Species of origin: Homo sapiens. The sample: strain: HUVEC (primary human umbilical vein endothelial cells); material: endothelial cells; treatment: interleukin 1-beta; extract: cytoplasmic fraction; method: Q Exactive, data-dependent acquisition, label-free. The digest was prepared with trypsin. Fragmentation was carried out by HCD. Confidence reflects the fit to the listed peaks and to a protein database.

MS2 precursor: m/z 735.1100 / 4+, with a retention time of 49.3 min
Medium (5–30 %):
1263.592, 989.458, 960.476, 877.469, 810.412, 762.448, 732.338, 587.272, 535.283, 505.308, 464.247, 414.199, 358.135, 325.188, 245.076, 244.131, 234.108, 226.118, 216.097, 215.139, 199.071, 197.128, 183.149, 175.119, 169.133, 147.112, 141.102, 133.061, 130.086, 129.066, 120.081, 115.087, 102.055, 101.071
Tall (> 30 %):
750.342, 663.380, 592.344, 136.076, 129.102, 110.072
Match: KTGQGDYPLNN(+0.98)ELDKEQEDVASTTRK (doubtful) or KTGQGDYPLN(+0.98)NELDKEQEDVASTTRK (doubtful) or KTGQGDYPLNNELDKEQEDVASTTRK selected as M+1 (doubtful)
Protein match: E3 UFM1-protein ligase 1 (UFL1, O94874) | Neutral mass: 2936.411 Da
Annotated peaks for the first candidate:
147.11 → y1+
505.31 → y4+
592.34 → y5+
663.38 → y6+
762.45 → y7+
877.47 → y8+
1263.59 → y11+
810.41 → y14++
989.46 → y17++
587.27 → b6+
750.34 → b7+
960.48 → b9+
129.10 → y1-H2O+
130.09 → y1-NH3+
732.34 → b7-H2O+
244.13 → DK internal
245.08 → N(+0.98)E internal
325.19 → PLN internal
358.14 → GQGD internal
101.07 → imm(Q)
102.06 → imm(E)
136.08 → imm(Y)